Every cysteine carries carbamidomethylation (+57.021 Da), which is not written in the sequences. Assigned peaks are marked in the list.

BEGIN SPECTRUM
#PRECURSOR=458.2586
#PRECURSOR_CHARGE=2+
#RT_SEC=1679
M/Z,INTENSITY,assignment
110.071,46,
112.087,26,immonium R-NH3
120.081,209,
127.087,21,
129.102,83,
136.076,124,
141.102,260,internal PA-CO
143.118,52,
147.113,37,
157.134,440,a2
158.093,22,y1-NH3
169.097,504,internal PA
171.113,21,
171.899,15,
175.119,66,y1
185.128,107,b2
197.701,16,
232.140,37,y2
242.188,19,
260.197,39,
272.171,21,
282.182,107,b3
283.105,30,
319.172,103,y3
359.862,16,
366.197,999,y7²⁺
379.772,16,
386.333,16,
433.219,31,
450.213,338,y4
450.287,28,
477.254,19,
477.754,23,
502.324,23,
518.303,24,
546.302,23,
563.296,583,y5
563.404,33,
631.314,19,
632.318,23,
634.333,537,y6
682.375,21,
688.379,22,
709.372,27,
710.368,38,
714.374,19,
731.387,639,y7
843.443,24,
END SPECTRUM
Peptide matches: {"AIPAIMSGR": 0.99}
Formula: C39H70N12O11S | Calculated mass: 914.5008 Da | Mass error: +2.0 ppm | Share of listed intensity explained: 80% | Bond coverage: 7 of 8 | Protein match: Probable ATP-dependent RNA helicase DDX46 (DDX46, Q7L014) | Residues: 402-410 | Organism: Homo sapiens | Measured neutral mass: 914.503 Da | Specificity: one end was not made by the enzyme | Order not fixed by the main ion series: A1-I2

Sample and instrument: This sample is of Homo sapiens origin. Experimental condition: material: cell lysate affinity pull-down. Cleavage enzyme: trypsin. Run on Q Exactive Plus, fragmented with HCD.